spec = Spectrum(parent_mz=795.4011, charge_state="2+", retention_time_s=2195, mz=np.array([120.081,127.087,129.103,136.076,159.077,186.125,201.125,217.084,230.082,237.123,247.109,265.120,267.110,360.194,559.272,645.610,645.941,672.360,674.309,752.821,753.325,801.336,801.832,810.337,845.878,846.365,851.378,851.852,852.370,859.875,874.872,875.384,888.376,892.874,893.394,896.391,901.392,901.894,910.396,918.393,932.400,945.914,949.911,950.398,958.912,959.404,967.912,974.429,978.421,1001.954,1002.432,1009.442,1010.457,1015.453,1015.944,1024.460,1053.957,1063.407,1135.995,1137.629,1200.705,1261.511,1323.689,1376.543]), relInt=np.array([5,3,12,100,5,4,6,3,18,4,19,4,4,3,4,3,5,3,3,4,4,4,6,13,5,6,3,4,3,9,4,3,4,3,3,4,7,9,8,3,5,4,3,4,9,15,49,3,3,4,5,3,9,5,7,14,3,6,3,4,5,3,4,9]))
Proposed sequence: EHWLFLAQDGAFR
P(correct): 0.40
Alternative assignments: KSDSHLDFDLDAVK [0.10]; HEWLFLAQDGAFR [0.05]; another sequence or form [0.45]
What each peak is (top candidate):
immonium F: 120.081
b2: 267.110
y11: 1323.689

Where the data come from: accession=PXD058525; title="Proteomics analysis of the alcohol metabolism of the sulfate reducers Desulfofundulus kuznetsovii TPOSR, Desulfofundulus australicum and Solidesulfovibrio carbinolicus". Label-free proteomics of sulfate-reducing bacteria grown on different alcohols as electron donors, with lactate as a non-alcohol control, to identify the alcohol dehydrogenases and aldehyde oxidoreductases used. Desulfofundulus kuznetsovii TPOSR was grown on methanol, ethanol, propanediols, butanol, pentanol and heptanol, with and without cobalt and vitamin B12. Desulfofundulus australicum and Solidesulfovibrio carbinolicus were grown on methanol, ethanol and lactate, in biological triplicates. Mid-exponential cells pelleted, sonicated, reduced (DTT), urea-denatured, acrylamide-alkylated, protein aggregation capture on magnetic beads, on-bead trypsin digestion, C8 cleanup; label-free nLC-MS/MS on Orbitrap Exploris 480. Recorded for this sample: material: cells; genotype: wild type; treatment: electron donor: methanol; dose: 20 mM; medium: sulfate basal medium with cobalt and vitamin B12; time: mid-exponential phase. Peptides were generated by digestion with trypsin. Acquisition details: instrument Orbitrap Exploris 480, fragmentation HCD.